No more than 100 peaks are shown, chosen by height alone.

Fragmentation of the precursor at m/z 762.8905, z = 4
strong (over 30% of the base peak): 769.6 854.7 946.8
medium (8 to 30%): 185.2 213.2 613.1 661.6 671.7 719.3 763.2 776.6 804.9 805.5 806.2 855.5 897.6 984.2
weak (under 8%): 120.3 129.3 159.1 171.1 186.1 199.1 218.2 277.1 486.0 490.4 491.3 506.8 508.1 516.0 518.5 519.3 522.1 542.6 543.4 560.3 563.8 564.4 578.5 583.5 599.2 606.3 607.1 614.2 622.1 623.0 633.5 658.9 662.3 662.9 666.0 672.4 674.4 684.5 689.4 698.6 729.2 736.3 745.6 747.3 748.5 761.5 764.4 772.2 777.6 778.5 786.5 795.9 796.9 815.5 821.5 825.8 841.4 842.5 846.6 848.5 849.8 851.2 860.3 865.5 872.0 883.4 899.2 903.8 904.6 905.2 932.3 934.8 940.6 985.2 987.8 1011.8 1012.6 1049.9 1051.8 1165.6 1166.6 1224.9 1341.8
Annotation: y5 560.3; y6 +E 689.4; y7 +S 776.6; y12++ 661.6; y13++ +D 719.3; y14++ +T 769.6; y15++ +A 804.9; y16++ +V 854.7; y28+++ 984.2; b2 +VL 213.2; b13 1341.8; b13++ 671.7; b12-H2O++ 613.1; a2 185.2; y7 13C 777.6
Putative peptide: VLFEGRPLDGASVVATDGVNFKSEADQAR (confidence 0.99)
PTMs: none
Molecular formula: C132H210N38O45
Calculated monoisotopic mass: 3047.5312 Da
Precursor error: +0.5 ppm
Intensity explained: 31%
Neutral mass: 3047.533 Da
Order not shown by the fragments: F3-V13, G18-K22, A25-R29

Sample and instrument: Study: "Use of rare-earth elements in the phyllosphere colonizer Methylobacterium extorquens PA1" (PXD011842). Derived from Methylorubrum extorquens PA1. The digestion used trypsin. The instrument in this experiment was Orbitrap Fusion; ions were fragmented by HCD. Fragments were measured at unit resolution, so match them within 0.5 m/z.